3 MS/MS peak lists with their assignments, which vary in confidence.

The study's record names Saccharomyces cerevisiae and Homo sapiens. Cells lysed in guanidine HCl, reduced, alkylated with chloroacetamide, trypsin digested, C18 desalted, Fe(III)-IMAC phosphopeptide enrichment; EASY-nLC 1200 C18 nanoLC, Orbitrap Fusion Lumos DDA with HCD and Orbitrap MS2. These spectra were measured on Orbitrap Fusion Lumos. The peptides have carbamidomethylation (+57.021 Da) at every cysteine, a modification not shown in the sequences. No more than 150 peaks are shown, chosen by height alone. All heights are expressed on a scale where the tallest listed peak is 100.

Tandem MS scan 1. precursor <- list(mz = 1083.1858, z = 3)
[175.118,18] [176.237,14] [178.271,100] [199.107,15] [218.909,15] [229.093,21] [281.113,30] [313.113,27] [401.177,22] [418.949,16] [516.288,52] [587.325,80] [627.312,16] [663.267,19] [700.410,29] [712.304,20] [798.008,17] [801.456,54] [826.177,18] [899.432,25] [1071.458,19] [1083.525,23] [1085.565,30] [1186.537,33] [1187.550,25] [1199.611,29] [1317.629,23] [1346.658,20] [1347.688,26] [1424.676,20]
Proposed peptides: no confident match

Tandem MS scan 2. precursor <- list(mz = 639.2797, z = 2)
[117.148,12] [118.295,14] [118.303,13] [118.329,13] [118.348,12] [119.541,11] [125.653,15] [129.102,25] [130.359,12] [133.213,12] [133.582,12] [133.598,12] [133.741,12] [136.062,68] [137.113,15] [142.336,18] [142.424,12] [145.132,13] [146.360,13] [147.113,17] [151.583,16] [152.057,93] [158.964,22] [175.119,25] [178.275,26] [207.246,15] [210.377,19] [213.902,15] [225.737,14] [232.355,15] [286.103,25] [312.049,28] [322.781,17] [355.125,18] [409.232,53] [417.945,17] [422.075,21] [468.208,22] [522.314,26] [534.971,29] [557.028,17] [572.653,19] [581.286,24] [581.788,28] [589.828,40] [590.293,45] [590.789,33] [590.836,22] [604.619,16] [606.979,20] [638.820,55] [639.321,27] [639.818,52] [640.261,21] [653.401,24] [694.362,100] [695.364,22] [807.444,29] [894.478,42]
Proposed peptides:
  S(ph)SESIGDLPHR [likely, 75%]
  SS(ph)ESIGDLPHR [unlikely, 25%]
Fragment matches for the leading candidate:
175.12	y1
409.23	y3
522.31	y4
694.36	y6
807.44	y7
894.48	y8
286.10	b3-H3PO4
590.29	precursor-H3PO4²⁺
590.79	precursor-H3PO4²⁺ isotope
695.36	y6 isotope

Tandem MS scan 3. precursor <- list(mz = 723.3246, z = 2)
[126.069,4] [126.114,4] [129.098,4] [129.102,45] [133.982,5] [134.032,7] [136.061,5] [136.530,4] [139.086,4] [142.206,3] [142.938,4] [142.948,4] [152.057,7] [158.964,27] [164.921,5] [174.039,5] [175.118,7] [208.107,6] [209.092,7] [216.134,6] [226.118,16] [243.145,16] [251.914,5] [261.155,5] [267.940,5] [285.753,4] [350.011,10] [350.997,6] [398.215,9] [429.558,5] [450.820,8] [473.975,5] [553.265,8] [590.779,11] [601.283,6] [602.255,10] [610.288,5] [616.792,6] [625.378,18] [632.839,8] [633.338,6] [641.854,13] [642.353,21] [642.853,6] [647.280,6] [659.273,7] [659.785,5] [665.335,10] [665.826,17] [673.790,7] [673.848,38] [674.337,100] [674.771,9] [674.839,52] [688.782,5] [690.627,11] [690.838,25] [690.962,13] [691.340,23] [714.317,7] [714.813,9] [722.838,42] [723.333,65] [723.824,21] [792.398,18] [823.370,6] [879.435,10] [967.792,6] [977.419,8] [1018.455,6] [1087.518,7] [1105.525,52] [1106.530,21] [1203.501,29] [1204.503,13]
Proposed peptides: not identified